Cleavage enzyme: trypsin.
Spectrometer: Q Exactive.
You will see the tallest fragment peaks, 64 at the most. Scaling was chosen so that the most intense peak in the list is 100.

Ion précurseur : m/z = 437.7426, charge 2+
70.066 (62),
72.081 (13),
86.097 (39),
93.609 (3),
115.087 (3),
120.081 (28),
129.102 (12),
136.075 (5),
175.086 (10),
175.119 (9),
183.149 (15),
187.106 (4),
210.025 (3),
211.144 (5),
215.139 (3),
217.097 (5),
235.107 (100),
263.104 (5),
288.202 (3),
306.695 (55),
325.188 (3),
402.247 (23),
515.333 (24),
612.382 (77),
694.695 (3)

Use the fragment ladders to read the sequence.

Neutral mass 873.471 Da (precursor m/z 437.7426, 2+).

y ions in order from the C-terminus, measured from water plus a proton (19.018):
y1 175.119: +156.101 = R
y2 288.202: +113.083 = L/I
y3 402.247: +114.045 = N
y4 515.333: +113.086 = L/I
y5 612.382: +97.049 = P
Going from the last y ion to the whole peptide (MH+): 262.10 = a gap that could be D + F, or M + M

These steps get as far as [262.10]PLNLR, leaving the gaps open. Read L as L or I.

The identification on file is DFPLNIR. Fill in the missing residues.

- DF: calculated 262.095, observed 262.10
Calculated mass 873.471 Da; observed 873.471 Da.

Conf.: 99%
Identified fragments: 70.066 (Imm-P); 86.097 (Imm-L/I); 120.081 (Imm-F); 175.119 (y1); 183.149 (int PL-28); 211.144 (int PL); 235.107 (a2); 263.104 (b2); 288.202 (y2); 306.695 (y5(2+)); 325.188 (int PLN); 402.247 (y3); 515.333 (y4); 612.382 (y5)